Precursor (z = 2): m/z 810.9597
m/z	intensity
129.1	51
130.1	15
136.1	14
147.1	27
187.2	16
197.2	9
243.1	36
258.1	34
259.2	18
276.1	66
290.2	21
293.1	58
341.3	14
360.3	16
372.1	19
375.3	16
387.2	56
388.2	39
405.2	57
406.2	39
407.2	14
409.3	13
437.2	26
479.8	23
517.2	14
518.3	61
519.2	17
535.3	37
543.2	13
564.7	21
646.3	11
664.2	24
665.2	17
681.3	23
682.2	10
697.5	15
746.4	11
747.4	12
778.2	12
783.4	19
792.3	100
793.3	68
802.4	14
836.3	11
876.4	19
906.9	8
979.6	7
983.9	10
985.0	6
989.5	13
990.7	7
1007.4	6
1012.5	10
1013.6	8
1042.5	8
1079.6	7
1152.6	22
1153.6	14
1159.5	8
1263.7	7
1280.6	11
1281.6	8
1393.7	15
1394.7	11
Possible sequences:
1) KVIQYLAYVATSHK | very likely, 90%
Modifications: none
Molecular formula: C76H121N19O20
Monoisotopic mass: 1619.9035 Da
Precursor mass error: +0.8 ppm
Annotated peaks: 129.1: y1-18, 136.1: immonium Y, 147.1: y1, 341.3: b3, 543.2: y5, 697.5: y12(2+), 876.4: y8, 979.6: b8, 989.5: y9, 990.7: y9 isotope, 1152.6: y10, 1153.6: y10 isotope, 1263.7: y11-17, 1280.6: y11, 1281.6: y11 isotope, 1393.7: y12, 1394.7: y12 isotope

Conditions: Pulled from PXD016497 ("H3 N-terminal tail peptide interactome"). The sample was sourced from Xenopus laevis. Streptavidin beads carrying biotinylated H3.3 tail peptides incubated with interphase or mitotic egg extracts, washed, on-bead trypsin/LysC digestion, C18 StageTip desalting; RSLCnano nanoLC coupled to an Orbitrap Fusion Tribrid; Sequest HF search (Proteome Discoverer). Recorded for this sample: material: egg extract; extract: biotinylated H3.3 N-terminal tail peptide pull-down, streptavidin beads. Proteins were digested with trypsin. The fragmentation method was HCD. MS2 resolution: low (0.5 m/z tolerance).